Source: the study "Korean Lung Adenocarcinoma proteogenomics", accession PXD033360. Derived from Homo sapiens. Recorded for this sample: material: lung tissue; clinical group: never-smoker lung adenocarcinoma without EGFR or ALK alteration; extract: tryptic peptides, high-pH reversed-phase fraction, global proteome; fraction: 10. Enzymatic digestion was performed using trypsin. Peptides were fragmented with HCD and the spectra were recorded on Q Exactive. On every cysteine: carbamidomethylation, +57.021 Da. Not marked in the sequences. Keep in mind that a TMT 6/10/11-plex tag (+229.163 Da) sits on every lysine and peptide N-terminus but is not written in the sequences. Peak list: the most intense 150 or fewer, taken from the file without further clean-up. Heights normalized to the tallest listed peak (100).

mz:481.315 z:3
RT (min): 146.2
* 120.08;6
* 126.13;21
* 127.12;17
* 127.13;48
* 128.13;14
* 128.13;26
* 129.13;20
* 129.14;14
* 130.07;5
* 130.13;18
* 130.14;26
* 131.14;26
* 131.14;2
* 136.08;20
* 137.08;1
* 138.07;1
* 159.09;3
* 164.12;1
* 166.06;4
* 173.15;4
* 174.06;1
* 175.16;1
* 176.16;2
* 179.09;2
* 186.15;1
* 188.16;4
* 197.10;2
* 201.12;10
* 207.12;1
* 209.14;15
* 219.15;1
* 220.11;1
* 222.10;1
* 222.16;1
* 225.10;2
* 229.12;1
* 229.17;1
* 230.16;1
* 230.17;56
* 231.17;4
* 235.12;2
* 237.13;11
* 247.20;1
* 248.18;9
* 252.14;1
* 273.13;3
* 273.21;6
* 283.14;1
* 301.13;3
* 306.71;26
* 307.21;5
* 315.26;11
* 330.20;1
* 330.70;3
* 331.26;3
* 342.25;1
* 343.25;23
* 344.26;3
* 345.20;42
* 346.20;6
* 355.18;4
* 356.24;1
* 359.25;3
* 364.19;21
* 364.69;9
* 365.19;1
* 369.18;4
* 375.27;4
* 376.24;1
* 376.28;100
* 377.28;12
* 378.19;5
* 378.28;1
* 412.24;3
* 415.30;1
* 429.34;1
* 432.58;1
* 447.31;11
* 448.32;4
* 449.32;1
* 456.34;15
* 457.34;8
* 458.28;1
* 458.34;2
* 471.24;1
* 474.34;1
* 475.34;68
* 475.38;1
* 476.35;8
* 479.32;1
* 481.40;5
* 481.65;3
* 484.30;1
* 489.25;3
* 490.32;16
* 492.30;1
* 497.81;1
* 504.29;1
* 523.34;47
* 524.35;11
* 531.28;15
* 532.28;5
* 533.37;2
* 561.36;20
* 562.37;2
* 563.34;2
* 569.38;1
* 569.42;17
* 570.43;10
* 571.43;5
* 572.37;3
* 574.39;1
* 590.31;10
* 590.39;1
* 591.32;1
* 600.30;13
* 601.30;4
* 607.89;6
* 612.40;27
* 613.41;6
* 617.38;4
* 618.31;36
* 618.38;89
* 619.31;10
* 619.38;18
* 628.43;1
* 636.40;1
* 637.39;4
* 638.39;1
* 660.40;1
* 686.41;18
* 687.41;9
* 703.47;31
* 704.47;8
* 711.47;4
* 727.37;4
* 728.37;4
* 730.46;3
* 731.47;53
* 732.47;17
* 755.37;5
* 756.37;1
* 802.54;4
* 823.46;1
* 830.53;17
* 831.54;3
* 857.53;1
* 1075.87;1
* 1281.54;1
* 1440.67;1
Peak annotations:
* 376.28 = y1 +K
* 475.34 = y2 +V
* 612.40 = y3 +H
* 306.71 = y3^2
* 711.47 = y4 +V
* 356.24 = y4^2
* 343.25 = b1 +L
* 490.32 = b2 +F
* 561.36 = b3 +A
* 618.38 = b4 +G
* 731.47 = b5 +L
* 830.53 = b6 +V
* 484.30 = b7^2 +H
* 359.25 = y1-17
* 315.26 = a1
* 533.37 = a3
* 590.39 = a4
* 703.47 = a5
* 802.54 = a6
* 209.14 = int VH-28
* 237.13 = int VH
* 120.08 = immonium F
* 230.17 = intact tag
* 126.13 = reporter ion
* 127.12 = reporter ion
* 127.13 = reporter ion
* 128.13 = reporter ion
* 128.13 = reporter ion
* 129.13 = reporter ion
* 129.14 = reporter ion
* 130.13 = reporter ion
* 130.14 = reporter ion
* 131.14 = reporter ion
* 131.14 = reporter ion
* 231.17 = intact tag 13C
* 307.21 = y3^2 13C
* 344.26 = b1 13C
* 377.28 = y1 13C
* 378.28 = y1 13C2
* 476.35 = y2 13C
* 562.37 = b3 13C
* 613.41 = y3 13C
* 619.38 = b4 13C
* 704.47 = a5 13C
* 732.47 = b5 13C
* 831.54 = b6 13C
Peptide call: LFAGLVHVK
ID confidence: very high
Mods: only the fixed ones; Calculated mass: 1440.9223 Da; Backbone bonds with an ion: 8 of 8; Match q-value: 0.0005; From protein: Lambda-crystallin homolog (CRYL1, Q9Y2S2); Organism: Homo sapiens; Precursor neutral mass: 1440.923 Da; Order not shown by the fragments: none
Probably co-isolated: DWSHYFK (3+), giving y2 523.34, b2 531.28, b3 618.31, y3 686.41, b4 755.37, y4 823.46